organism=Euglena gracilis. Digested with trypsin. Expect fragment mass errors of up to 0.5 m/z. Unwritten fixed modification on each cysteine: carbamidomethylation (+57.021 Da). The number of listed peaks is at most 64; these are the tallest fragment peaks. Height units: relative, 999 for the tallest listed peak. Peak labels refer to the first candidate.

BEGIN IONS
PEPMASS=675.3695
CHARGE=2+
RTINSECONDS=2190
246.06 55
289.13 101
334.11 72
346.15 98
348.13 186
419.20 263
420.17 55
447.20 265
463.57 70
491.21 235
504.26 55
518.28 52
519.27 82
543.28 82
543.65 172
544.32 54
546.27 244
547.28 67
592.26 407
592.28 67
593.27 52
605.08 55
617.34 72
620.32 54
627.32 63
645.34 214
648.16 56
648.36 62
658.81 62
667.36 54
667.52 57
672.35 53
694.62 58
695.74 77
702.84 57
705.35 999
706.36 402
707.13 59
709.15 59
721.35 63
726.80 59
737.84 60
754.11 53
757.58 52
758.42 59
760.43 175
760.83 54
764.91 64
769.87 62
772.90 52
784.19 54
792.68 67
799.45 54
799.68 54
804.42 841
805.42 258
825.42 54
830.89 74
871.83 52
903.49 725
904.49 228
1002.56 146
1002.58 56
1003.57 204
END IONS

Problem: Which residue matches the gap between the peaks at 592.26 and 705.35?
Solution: The gap comes to 113.09. The residue that fits is leucine or isoleucine (L/I), residue mass 113.08.

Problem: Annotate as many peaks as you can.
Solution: 289.13: y2 +NR, 420.17: y3 +M, 491.21: y4 +A, 592.26: y5 +T, 705.35: y6 +L, 804.42: y7 +V, 903.49: y8 +V, 1002.56: y9 +V, 348.13: b3 +LSM[+15.9949], 447.20: b4 +V, 546.27: b5 +V, 645.34: b6 +V, 758.42: b7 +L, 627.32: b6-18, 419.20: a4, 518.28: a5, 617.34: a6, 547.28: b5 M+1, 706.36: y6 M+1, 805.42: y7 M+1, 904.49: y8 M+1

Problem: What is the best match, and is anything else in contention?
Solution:
1. LSM[+15.9949]VVVLTAMNR	confident

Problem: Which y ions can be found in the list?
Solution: y2, y3, y4, y5, y6, y7, y8 and y9.

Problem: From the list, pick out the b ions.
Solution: b3, b4, b5, b6 and b7.

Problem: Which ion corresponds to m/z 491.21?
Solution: m/z 491.21, ion y4, the last 4 residues (AMNR), charge 1+.

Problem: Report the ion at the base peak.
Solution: It is y6 at m/z 705.35: the last 6 residues (LTAMNR), charge 1+.